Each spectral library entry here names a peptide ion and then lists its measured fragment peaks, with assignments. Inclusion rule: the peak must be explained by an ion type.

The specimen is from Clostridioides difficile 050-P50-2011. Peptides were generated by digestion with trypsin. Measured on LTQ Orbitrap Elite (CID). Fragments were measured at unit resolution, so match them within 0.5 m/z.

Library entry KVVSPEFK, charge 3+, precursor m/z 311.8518
207.67 : 16% <b4 2+>
251.73 : 34% <y4-H2O 2+>
260.76 : 100% <y4 2+>
294.20 : 77% <y2>
327.25 : 29% <b3>
396.31 : 13% <b4-H2O>
397.36 : 4% <b4-H2O iso1>
414.32 : 42% <b4>
415.36 : 7% <b4 iso1>
423.27 : 19% <y3>
511.41 : 3% <b5>
520.33 : 29% <y4>
521.38 : 8% <y4 iso1>
P(correct): 99%